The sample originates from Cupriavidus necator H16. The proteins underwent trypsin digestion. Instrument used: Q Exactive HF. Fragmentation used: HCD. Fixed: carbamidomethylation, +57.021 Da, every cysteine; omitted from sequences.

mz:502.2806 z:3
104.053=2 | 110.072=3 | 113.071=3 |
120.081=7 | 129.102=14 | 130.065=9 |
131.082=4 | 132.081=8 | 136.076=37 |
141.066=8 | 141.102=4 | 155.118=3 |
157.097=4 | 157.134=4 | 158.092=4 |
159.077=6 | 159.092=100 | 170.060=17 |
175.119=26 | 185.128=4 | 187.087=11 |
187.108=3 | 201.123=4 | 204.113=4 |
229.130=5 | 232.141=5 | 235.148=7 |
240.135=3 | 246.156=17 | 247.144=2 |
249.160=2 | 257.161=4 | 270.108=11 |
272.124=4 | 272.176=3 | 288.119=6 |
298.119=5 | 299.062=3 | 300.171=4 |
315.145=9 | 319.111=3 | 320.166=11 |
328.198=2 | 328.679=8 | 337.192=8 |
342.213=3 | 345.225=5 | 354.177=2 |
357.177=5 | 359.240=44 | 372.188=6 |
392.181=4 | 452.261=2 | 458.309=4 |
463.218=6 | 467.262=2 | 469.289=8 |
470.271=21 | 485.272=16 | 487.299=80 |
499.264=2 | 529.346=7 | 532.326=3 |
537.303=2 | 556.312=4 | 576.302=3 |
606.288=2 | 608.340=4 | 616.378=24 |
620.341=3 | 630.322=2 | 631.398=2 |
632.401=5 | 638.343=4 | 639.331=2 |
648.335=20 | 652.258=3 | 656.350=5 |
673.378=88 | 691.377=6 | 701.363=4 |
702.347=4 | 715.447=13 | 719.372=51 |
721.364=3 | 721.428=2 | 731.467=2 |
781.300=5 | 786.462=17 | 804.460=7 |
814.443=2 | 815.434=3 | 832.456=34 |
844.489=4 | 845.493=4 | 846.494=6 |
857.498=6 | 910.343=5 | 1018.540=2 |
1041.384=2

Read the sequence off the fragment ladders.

The precursor appears at m/z 502.2806 with charge 3+; its neutral mass is 1503.820 Da.

Start at 19.018 (water plus a proton) and follow the y series from the C-terminus:
y1 175.119: +156.101 = R
y2 246.156: +71.037 = A
y3 359.240: +113.084 = L/I
y4 487.299: +128.059 = Q
y5 673.378: +186.079 = W
y6 786.462: +113.084 = L/I
y7 857.498: +71.036 = A
From the end of the y ladder to the whole peptide (MH+): 647.33 = an unassigned stretch

b ions in order from the N-terminus, measured from a proton (1.007):
b2 257.161: +256.154 = a gap that may be K + Q (this step gives no order)
b3 372.188: +115.027 = D
b4 485.272: +113.084 = L/I
b5 648.335: +163.063 = Y
b6 719.372: +71.037 = A
b7 832.456: +113.084 = L/I
b8 1018.540: +186.084 = W

Partial sequence: [256.154]DLYALWQLAR. L = Leu or Ile.

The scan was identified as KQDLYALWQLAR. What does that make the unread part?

The gap of 256.154 is KQ, calculated 256.154.
Its calculated mass is 1503.820 Da, and the precursor gives 1503.820.

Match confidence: 0.99
Peaks accounted for: b2-18(2+) at 120.081; imm Y at 136.076; int. AL-28 at 157.134; y1-17 at 158.092; imm W at 159.092; y1 at 175.119; int. AL at 185.128; y2-17 at 229.130; b2-17 at 240.135; y2 at 246.156; b2 at 257.161; int. LW-28 at 272.176; int. LW at 300.171; int. WQ at 315.145; y5-17(2+) at 328.679; y5(2+) at 337.192; y3-17 at 342.213; b3-18 at 354.177; int. QDL at 357.177; y3 at 359.240; b3 at 372.188; int. DLY at 392.181; int. DLYA at 463.218; b4-18 at 467.262; y4-18 at 469.289; y4-17 at 470.271; b4 at 485.272; y4 at 487.299; int. ALWQ at 499.264; a5 at 620.341; b5-18 at 630.322; b5 at 648.335; y5-17 at 656.350; y5 at 673.378; a6 at 691.377; b6-18 at 701.363; b6-17 at 702.347; b6 at 719.372; y6 at 786.462; a7 at 804.460; b7-18 at 814.443; b7-17 at 815.434; b7 at 832.456; y7 at 857.498; b8 at 1018.540
Likely interfering peptide: GVDVVIMLR/2 at m/z 501.29, with b2 at 157.097; b3 at 272.124; y4 at 532.326; y5 at 631.398; y7 at 845.493